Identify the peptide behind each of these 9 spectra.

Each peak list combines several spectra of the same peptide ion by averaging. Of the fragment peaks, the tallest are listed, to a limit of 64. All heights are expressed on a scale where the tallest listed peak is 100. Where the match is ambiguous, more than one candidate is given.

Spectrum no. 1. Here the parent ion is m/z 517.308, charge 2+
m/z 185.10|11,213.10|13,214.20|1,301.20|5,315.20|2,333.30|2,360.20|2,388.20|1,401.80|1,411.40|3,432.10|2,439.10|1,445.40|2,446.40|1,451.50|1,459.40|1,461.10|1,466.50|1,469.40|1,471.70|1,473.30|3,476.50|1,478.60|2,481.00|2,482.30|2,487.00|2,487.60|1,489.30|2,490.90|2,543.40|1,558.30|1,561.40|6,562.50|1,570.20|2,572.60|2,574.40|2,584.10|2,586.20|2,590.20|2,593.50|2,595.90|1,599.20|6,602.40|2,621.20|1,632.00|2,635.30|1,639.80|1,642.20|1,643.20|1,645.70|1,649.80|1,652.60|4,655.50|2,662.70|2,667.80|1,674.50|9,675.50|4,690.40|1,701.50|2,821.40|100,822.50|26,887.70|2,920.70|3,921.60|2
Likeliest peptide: IVFLEVWK
Confidence in the match: very high
Competing matches: n/a
Annotated peaks: 561.40 [y4] | 674.50 [y5] | 821.40 [y6] | 411.40 [y6²⁺] | 920.70 [y7] | 213.10 [b2] | 360.20 [b3] | 473.30 [b4] | 185.10 [a2] | 562.50 [y4+i] | 675.50 [y5+i] | 822.50 [y6+i] | 921.60 [y7+i]

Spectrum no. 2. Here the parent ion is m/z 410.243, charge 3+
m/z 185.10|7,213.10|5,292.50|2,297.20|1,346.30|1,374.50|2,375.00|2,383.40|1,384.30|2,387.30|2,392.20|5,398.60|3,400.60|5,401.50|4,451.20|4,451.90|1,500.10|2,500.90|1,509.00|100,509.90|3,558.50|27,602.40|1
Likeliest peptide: IVDAIDEVVKK
Confidence in the match: very high
Competing matches: n/a
Annotated peaks: 374.50 [y3] | 602.40 [y5] | 451.20 [y8²⁺] | 509.00 [y9²⁺] | 558.50 [y10²⁺] | 213.10 [b2] | 185.10 [a2]

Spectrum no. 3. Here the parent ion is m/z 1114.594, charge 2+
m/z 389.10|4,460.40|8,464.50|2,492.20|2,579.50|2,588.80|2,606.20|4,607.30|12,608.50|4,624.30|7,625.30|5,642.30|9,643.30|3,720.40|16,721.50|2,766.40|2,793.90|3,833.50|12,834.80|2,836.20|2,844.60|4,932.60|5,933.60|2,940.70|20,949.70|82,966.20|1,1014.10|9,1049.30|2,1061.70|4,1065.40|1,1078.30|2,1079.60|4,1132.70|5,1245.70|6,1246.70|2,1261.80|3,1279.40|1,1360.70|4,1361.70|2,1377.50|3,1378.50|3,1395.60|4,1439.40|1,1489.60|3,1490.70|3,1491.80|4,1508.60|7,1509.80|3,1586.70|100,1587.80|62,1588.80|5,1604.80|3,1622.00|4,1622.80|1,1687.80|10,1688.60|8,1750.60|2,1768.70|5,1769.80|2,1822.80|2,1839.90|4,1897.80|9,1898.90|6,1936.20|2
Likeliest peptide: NSEPLTPEDIAEVILFALTR
Confidence in the match: very high
Competing matches: n/a
Annotated peaks: 389.10 [y3] | 460.40 [y4] | 607.30 [y5] | 720.40 [y6] | 833.50 [y7] | 932.60 [y8] | 1061.70 [y9] | 1132.70 [y10] | 1245.70 [y11] | 1360.70 [y12] | 1489.60 [y13] | 1586.70 [y14] | 793.90 [y14²⁺] | 1687.80 [y15] | 844.60 [y15²⁺] | 1897.80 [y17] | 949.70 [y17²⁺] | 1014.10 [y18²⁺] | 642.30 [b6] | 1395.60 [b13] | 1508.60 [b14] | 1622.00 [b15] | 1768.70 [b16] | 1839.90 [b17] | 940.70 [y17-H2O²⁺] | 624.30 [b6-H2O] | 1079.60 [b10-NH3] | 1377.50 [b13-H2O] | 1378.50 [b13-NH3] | 1491.80 [b14-NH3] | 1604.80 [b15-NH3] | 643.30 [b6+i] | 721.50 [y6+i] | 933.60 [y8+i] | 1246.70 [y11+i] | 1361.70 [y12+i] | 1587.80 [y14+i] | 1622.80 [b15+i] | 1769.80 [b16+i] | 1898.90 [y17+i]

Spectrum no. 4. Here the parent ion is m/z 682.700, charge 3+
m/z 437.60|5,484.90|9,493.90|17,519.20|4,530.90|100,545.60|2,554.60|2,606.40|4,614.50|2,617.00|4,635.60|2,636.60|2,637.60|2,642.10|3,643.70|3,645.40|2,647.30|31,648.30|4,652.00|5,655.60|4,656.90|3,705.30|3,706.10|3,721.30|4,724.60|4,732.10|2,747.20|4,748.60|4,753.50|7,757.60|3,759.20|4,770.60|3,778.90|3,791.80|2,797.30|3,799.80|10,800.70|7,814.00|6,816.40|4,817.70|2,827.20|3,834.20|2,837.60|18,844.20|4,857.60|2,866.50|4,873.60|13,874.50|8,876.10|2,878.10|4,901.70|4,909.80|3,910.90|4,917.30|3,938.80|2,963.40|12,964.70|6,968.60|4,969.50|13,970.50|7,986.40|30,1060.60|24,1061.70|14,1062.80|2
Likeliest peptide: QIEM[+15.9949]IQNLPPLFVFNAR
Confidence in the match: high
Competing matches: n/a
Annotated peaks: 606.40 [y5] | 753.50 [y6] | 866.50 [y7] | 963.40 [y8] | 1060.60 [y9] | 530.90 [y9²⁺] | 873.60 [b7] | 986.40 [b8] | 493.90 [b8²⁺] | 647.30 [b11²⁺] | 969.50 [b8-NH3] | 484.90 [b8-H2O²⁺] | 874.50 [b7+i] | 970.50 [b8-NH3+i] | 1061.70 [y9+i]

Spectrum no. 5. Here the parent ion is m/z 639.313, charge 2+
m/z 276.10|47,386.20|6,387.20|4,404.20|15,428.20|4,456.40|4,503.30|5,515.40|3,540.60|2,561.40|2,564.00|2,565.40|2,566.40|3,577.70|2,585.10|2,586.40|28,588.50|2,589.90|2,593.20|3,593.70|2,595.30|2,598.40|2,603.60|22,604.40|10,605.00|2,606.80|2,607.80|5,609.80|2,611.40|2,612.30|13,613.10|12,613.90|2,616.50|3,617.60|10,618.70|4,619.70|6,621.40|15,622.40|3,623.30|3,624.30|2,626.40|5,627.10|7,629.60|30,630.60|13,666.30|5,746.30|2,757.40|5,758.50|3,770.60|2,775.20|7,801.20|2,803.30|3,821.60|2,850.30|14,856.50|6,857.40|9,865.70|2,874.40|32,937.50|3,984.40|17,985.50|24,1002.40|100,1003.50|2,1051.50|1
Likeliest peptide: ILNSPSYVQPC[+57.0215]
Confidence in the match: very high
Competing matches: n/a
Annotated peaks: 276.10 [y2] | 404.20 [y3] | 503.30 [y4] | 666.30 [y5] | 850.30 [y7] | 937.50 [y8] | 428.20 [b4] | 612.30 [b6] | 874.40 [b8] | 1002.40 [b9] | 386.20 [y3-H2O] | 595.30 [b6-NH3] | 757.40 [b7-H2O] | 856.50 [b8-H2O] | 857.40 [b8-NH3] | 984.40 [b9-H2O] | 985.50 [b9-NH3] | 1003.50 [b9+i]

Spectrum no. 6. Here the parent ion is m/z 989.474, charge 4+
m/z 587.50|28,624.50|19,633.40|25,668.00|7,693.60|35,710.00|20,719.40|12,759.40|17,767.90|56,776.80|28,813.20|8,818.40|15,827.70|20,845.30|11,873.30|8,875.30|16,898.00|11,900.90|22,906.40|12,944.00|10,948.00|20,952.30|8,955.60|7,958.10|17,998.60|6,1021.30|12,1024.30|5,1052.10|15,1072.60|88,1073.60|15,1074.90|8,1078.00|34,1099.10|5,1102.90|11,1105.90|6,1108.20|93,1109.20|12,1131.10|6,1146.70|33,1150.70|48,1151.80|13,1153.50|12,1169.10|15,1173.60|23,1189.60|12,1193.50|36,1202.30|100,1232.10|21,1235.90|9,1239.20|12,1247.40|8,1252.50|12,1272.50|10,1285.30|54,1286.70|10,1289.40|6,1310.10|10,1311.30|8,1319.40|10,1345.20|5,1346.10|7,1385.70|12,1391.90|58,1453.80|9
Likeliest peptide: NVQTQIEHTTLSTVTSATEIHYDPDPQDTVIEEDK
Confidence in the match: high
Competing matches: n/a
Annotated peaks: 633.40 [y5] | 1173.60 [y10] | 587.50 [y10²⁺] | 1385.70 [y12] | 693.60 [y12²⁺] | 900.90 [y15²⁺] | 1072.60 [y18²⁺] | 1108.20 [y19²⁺] | 1202.30 [y21²⁺] | 1346.10 [y24²⁺] | 1453.80 [b13] | 827.70 [b15²⁺] | 906.40 [b17²⁺] | 1078.00 [b20²⁺] | 1146.70 [b21²⁺] | 1391.90 [b25²⁺] | 1232.10 [b33³⁺] | 1099.10 [y19-H2O²⁺]

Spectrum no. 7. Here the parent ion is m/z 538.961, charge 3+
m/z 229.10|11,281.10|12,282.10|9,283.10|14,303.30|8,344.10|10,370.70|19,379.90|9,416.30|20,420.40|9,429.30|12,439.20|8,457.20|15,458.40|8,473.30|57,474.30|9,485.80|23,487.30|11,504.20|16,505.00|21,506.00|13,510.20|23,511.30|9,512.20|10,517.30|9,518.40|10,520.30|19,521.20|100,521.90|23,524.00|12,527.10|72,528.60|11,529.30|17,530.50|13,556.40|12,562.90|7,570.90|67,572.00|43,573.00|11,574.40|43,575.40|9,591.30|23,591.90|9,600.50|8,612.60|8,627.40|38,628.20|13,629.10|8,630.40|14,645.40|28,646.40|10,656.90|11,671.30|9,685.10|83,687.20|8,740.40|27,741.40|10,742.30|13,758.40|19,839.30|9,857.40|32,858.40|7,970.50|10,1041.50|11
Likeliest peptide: LDDIVDSVLATGIQR
Confidence in the match: very high
Competing matches: n/a
Annotated peaks: 303.30 [y2] | 416.30 [y3] | 473.30 [y4] | 574.40 [y5] | 645.40 [y6] | 229.10 [b2] | 344.10 [b3] | 457.20 [b4] | 671.30 [b6] | 857.40 [b8] | 970.50 [b9] | 485.80 [b9²⁺] | 1041.50 [b10] | 521.20 [b10²⁺] | 600.50 [b12²⁺] | 656.90 [b13²⁺] | 570.90 [y11-H2O²⁺] | 685.10 [y13-H2O²⁺] | 439.20 [b4-H2O] | 562.90 [b11-H2O²⁺] | 591.30 [b12-H2O²⁺] | 370.70 [b7-H2O²⁺ or y7-H2O²⁺] | 379.90 [y7²⁺ or b7²⁺] | 420.40 [b8-H2O²⁺ or y8-H2O²⁺] | 429.30 [y8²⁺ or b8²⁺] | 556.40 [b5 or y5-H2O] | 627.40 [y6-H2O or y12-H2O²⁺] | 758.40 [b7 or y7] | 474.30 [y4+i] | 575.40 [y5+i] | 646.40 [y6+i] | 858.40 [b8+i]

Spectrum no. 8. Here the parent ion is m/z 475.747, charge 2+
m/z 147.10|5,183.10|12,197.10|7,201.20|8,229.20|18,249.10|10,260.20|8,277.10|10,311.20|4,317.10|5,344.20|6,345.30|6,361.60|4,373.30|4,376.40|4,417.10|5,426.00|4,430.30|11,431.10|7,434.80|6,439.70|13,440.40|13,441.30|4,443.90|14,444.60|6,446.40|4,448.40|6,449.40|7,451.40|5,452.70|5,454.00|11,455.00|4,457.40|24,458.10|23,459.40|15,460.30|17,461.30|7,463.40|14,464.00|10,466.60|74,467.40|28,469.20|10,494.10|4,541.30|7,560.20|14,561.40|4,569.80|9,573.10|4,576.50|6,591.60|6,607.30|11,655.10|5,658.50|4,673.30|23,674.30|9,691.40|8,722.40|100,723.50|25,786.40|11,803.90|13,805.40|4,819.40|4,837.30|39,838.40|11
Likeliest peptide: LDDM[+15.9949]SLIK
Confidence in the match: very high
Competing matches: n/a
Annotated peaks: 147.10 [y1] | 260.20 [y2] | 373.30 [y3] | 460.30 [y4] | 607.30 [y5] | 722.40 [y6] | 837.30 [y7] | 229.20 [b2] | 344.20 [b3] | 691.40 [b6] | 819.40 [y7-H2O] | 560.20 [b5-H2O] | 673.30 [b6-H2O] | 786.40 [b7-H2O] | 201.20 [a2] | 466.60 [prec-H2O²⁺] | 461.30 [y4+i] | 674.30 [b6-H2O+i] | 723.50 [y6+i] | 838.40 [y7+i]

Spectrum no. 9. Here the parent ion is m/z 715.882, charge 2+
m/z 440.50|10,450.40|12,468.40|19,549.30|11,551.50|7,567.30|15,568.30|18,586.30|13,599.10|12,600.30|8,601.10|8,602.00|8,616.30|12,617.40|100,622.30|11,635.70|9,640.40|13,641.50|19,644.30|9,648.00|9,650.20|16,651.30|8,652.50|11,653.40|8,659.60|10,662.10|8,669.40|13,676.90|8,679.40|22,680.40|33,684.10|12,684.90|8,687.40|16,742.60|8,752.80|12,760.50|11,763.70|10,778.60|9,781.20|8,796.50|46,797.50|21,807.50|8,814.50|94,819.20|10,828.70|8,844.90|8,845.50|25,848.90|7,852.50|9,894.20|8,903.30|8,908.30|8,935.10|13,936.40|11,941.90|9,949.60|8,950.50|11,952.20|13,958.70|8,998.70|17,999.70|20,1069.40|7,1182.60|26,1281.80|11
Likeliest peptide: SISANIEVPGTIVM
Confidence in the match: high
Competing matches: n/a
Annotated peaks: 617.40 [y6] | 845.50 [y8] | 958.70 [y9] | 586.30 [b6] | 814.50 [b8] | 1069.40 [b11] | 1182.60 [b12] | 1281.80 [b13] | 568.30 [b6-H2O] | 796.50 [b8-H2O] | 950.50 [b10-H2O]

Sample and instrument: The sample under study is from Schizosaccharomyces pombe. Precursor fragmentation: CID. Fragment tolerance: 0.5 m/z.